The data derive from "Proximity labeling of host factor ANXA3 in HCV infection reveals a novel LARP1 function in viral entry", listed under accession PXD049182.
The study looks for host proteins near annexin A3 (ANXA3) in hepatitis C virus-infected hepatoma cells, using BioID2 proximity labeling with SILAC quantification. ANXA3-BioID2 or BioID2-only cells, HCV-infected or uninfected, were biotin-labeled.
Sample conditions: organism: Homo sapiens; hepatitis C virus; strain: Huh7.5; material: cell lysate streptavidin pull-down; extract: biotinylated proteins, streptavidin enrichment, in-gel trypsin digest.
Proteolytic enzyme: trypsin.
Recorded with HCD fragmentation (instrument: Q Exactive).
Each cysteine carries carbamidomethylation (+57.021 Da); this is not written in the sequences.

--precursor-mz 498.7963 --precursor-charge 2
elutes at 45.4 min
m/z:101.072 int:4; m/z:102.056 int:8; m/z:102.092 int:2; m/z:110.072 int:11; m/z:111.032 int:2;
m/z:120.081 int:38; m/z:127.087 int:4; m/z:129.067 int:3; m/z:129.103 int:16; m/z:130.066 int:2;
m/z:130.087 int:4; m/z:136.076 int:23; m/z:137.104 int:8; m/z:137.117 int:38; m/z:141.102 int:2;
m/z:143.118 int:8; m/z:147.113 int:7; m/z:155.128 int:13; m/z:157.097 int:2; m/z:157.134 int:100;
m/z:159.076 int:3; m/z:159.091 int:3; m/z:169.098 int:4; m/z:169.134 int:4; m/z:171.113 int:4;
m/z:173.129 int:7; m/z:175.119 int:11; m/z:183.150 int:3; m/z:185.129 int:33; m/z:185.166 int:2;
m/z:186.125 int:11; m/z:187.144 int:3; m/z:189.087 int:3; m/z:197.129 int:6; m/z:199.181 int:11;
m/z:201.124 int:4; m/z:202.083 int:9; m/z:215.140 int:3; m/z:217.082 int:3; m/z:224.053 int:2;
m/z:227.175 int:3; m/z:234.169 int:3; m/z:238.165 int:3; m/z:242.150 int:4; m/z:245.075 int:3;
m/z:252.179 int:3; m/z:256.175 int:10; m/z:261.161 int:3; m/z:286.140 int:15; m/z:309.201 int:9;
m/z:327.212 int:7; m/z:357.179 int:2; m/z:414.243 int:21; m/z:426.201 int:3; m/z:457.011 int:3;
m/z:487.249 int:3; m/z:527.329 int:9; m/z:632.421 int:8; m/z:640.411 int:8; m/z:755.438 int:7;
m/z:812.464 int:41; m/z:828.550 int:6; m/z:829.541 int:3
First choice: ALGDLISATK(+8) [near certain]
Molecular formula: C37[13C]6H77N9[15N]2O15; Theoretical neutral mass: 995.5743 Da; Precursor error: +3.8 ppm; Protein: Talin-1 (TLN1, Q9Y490); Location: 2090-2099; Observed mass: 995.578 Da; Order taken from the database: A1-L2
Fragment matches:
157.13 a2
812.46 y8
137.12 y1-H2O
185.13 b2
414.24 y4
286.14 int(LGD)
155.13 y1
199.18 int(LI-CO)
256.18 y2
527.33 y5
309.20 y3-H2O
143.12 int(LG-CO)
640.41 y6
327.21 y3
755.44 y7
173.13 int(IS-CO)
242.15 b3
171.11 int(LG)
201.12 int(IS)
238.17 y2-H2O
227.18 int(LI)
159.08 int(SA)
357.18 b4